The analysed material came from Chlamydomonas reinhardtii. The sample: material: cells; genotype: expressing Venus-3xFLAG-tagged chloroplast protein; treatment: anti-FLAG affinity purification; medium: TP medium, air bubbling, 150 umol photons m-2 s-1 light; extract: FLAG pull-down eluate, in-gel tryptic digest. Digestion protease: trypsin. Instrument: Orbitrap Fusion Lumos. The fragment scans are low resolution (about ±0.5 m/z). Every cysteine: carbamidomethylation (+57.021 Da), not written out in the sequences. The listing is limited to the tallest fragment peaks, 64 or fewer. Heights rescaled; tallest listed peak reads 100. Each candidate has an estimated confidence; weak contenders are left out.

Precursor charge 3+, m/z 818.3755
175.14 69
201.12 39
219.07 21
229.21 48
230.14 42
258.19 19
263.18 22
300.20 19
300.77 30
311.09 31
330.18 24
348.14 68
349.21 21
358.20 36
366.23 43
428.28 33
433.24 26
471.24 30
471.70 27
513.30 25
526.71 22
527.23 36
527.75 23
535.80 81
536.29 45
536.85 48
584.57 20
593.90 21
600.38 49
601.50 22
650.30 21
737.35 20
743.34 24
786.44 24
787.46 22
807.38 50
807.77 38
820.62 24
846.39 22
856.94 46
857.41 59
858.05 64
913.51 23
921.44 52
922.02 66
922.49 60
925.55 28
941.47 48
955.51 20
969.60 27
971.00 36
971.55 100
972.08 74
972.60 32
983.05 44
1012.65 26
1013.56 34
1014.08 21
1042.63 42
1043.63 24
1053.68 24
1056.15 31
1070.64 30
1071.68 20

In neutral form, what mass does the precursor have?
M = (m/z − 1.00728) × 3 = 2452.105 Da.

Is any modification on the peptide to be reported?
Yes, it is modified: oxidation on M4.

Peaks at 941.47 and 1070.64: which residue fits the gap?
For a gap of 129.17, the match is glutamate (E), with residue mass 129.04.

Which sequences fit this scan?
DSYM[+15.9949]VEVEVAEDEPEDVAVRR - 0.99

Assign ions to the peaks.
175.14 -> y1, 366.23 -> b3, 471.24 -> y8^2, 513.30 -> b4, 600.38 -> y5, 601.50 -> y5 iso1, 743.34 -> y13^2, 807.38 -> y14^2, 857.41 -> y15^2, 921.44 -> y16^2, 941.47 -> y8, 971.00 -> y17^2, 1012.65 -> b18^2, 1070.64 -> y9, 1071.68 -> y9 iso1

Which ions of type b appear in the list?
b3, b4 and b18.